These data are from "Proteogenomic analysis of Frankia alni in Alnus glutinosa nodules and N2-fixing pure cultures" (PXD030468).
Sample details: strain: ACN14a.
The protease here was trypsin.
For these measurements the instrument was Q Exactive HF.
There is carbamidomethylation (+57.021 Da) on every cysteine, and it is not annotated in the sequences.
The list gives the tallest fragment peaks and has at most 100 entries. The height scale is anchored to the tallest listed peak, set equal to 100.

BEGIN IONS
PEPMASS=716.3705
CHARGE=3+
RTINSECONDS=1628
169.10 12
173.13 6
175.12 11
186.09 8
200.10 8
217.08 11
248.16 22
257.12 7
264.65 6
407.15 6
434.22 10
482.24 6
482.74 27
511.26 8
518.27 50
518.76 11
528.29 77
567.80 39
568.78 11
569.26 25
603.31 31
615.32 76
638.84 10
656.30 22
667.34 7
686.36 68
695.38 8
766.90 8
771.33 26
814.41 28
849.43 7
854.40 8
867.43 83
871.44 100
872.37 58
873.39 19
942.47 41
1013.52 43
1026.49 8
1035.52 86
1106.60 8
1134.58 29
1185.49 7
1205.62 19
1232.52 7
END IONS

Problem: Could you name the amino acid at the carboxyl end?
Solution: Arginine, written R.

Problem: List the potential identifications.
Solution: {"RQPALEGDPAVAAGQASPGAQR": "confident"}

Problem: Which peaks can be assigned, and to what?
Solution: 871.44 y9 | 1035.52 b10 | 867.43 b8 | 528.29 y5 | 615.32 y6 | 686.36 y7 | 518.27 b10++ | 1013.52 y11 | 942.47 y10 | 567.80 b11++ | 603.31 b12++ | 1134.58 b11 | 814.41 y8 | 482.74 b9++ | 1205.62 b12 | 169.10 internal PA | 175.12 y1 | 434.22 b8++ | 638.84 b13++ | 854.40 y9-NH3 | 511.26 y5-NH3 | 695.38 b6 | 186.09 internal GQ | 200.10 internal QA | 766.90 b16++ | 1106.60 a11 | 257.12 internal AGQ | 667.34 b14++ | 849.43 b8-H2O | 264.65 y5++

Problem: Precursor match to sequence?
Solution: Error in ppm: +0.8 (calculated m/z 716.3699).

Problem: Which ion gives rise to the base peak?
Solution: The ion observed at m/z 871.44 is y9. It represents the last 9 residues (GQASPGAQR), charge 1+.

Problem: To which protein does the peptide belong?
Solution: 1-deoxy-D-xylulose-5-phosphate synthase (dxs, Q0RNZ8), residues 689 to 710.

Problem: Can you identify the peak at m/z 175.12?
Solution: At m/z 175.12 the ion is y1, which denotes the last residue (R), charge 1+.